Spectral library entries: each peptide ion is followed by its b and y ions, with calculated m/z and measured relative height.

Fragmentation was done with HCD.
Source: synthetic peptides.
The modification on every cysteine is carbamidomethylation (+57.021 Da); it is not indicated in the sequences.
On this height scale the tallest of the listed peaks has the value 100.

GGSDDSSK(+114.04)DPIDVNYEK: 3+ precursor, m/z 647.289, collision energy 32
    mz 115.0502 rel_int 9 annotation b2
    mz 147.1128 rel_int 8 annotation y1
    mz 202.0822 rel_int 8 annotation b3
    mz 276.1554 rel_int 8 annotation y2
    mz 317.1092 rel_int 5 annotation b4
    mz 432.1361 rel_int 5 annotation b5
    mz 439.2187 rel_int 16 annotation y3
    mz 489.2505 rel_int 24 annotation y8^2+
    mz 519.1682 rel_int 3 annotation b6
    mz 553.2617 rel_int 25 annotation y4
    mz 606.2002 rel_int 2 annotation b7
    mz 652.3301 rel_int 22 annotation y5
    mz 667.8329 rel_int 2 annotation y10^2+
    mz 711.3490 rel_int 1 annotation y11^2+
    mz 751.3237 rel_int 2 annotation b14^2+
    mz 767.3570 rel_int 100 annotation y6
    mz 848.3381 rel_int 5 annotation b8
    mz 880.4411 rel_int 23 annotation y7
    mz 913.4080 rel_int 1 annotation y15^2+
    mz 963.3650 rel_int 17 annotation b9
    mz 977.4938 rel_int 53 annotation y8
    mz 1060.4177 rel_int 2 annotation b10
    mz 1092.5208 rel_int 17 annotation y9

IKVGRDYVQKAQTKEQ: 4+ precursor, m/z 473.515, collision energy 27
    mz 147.0764 rel_int 6 annotation y1
    mz 242.1863 rel_int 5 annotation b2
    mz 276.1190 rel_int 1 annotation y2
    mz 341.2547 rel_int 2 annotation b3
    mz 404.2140 rel_int 1 annotation y3
    mz 416.7298 rel_int 2 annotation y7^2+
    mz 466.2716 rel_int 1 annotation b8^2+
    mz 505.2617 rel_int 3 annotation y4
    mz 517.6022 rel_int 11 annotation y13^3+
    mz 530.3009 rel_int 2 annotation b9^2+
    mz 550.6251 rel_int 100 annotation y14^3+
    mz 582.3283 rel_int 3 annotation b15^3+
    mz 593.3234 rel_int 54 annotation y15^3+
    mz 611.8250 rel_int 2 annotation y10^2+
    mz 633.3203 rel_int 3 annotation y5
    mz 704.3574 rel_int 5 annotation y6
    mz 832.4523 rel_int 2 annotation y7

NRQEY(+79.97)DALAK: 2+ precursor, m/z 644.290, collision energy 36
    mz 147.1128 rel_int 62 annotation y1
    mz 218.1499 rel_int 87 annotation y2
    mz 271.1513 rel_int 19 annotation b2
    mz 331.2340 rel_int 14 annotation y3
    mz 386.1447 rel_int 8 annotation b5^2+
    mz 399.2099 rel_int 6 annotation b3
    mz 402.2711 rel_int 23 annotation y4
    mz 443.6582 rel_int 31 annotation b6^2+
    mz 479.1767 rel_int 8 annotation b7^2+
    mz 517.2980 rel_int 2 annotation y5
    mz 528.2525 rel_int 17 annotation b4
    mz 587.2686 rel_int 2 annotation y9^2+
    mz 760.3277 rel_int 3 annotation y6
    mz 771.2822 rel_int 7 annotation b5
    mz 886.3091 rel_int 81 annotation b6
    mz 889.3703 rel_int 2 annotation y7
    mz 957.3462 rel_int 100 annotation b7
    mz 1070.4303 rel_int 50 annotation b8
    mz 1141.4674 rel_int 25 annotation b9

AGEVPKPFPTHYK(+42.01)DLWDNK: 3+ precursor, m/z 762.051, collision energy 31
    mz 129.0659 rel_int 25 annotation b2
    mz 147.1128 rel_int 24 annotation y1
    mz 258.1085 rel_int 100 annotation b3
    mz 261.1557 rel_int 35 annotation y2
    mz 357.1768 rel_int 15 annotation b4
    mz 376.1827 rel_int 14 annotation y3
    mz 454.2296 rel_int 5 annotation b5
    mz 562.2620 rel_int 14 annotation y4
    mz 581.3062 rel_int 5 annotation b11^2+
    mz 675.3461 rel_int 15 annotation y5
    mz 729.8542 rel_int 41 annotation y11^2+
    mz 790.3730 rel_int 5 annotation y6
    mz 803.3884 rel_int 11 annotation y12^2+
    mz 805.4041 rel_int 43 annotation b14^2+
    mz 851.9149 rel_int 78 annotation y13^2+
    mz 861.9461 rel_int 7 annotation b15^2+
    mz 915.9623 rel_int 17 annotation y14^2+
    mz 954.9858 rel_int 6 annotation b16^2+
    mz 960.4785 rel_int 12 annotation y7
    mz 964.4887 rel_int 47 annotation y15^2+
    mz 1012.4993 rel_int 13 annotation b17^2+
    mz 1024.5463 rel_int 11 annotation b10
    mz 1123.5419 rel_int 14 annotation y8
    mz 1260.6007 rel_int 11 annotation y9
    mz 1458.7012 rel_int 10 annotation y11

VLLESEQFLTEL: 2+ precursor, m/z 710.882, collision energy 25
    mz 132.1019 rel_int 20 annotation y1
    mz 213.1598 rel_int 48 annotation b2
    mz 261.1445 rel_int 38 annotation y2
    mz 326.2438 rel_int 15 annotation b3
    mz 362.1922 rel_int 61 annotation y3
    mz 455.2864 rel_int 20 annotation b4
    mz 475.2762 rel_int 10 annotation y4
    mz 542.3184 rel_int 5 annotation b5
    mz 622.3447 rel_int 13 annotation y5
    mz 671.3610 rel_int 13 annotation b6
    mz 750.4033 rel_int 3 annotation y6
    mz 799.4196 rel_int 47 annotation b7
    mz 946.4880 rel_int 100 annotation b8
    mz 966.4778 rel_int 3 annotation y8
    mz 1059.5721 rel_int 60 annotation b9
    mz 1160.6198 rel_int 21 annotation b10
    mz 1289.6624 rel_int 7 annotation b11

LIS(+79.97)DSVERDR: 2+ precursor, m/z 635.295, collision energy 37
    mz 175.1190 rel_int 49 annotation y1
    mz 227.1754 rel_int 5 annotation b2
    mz 290.1459 rel_int 6 annotation y2
    mz 337.6826 rel_int 3 annotation y5^2+
    mz 381.1987 rel_int 100 annotation y6^2+
    mz 438.7121 rel_int 15 annotation y7^2+
    mz 446.2470 rel_int 4 annotation y3
    mz 575.2896 rel_int 2 annotation y4
    mz 674.3580 rel_int 2 annotation y5
    mz 761.3900 rel_int 5 annotation y6
    mz 876.4170 rel_int 2 annotation y7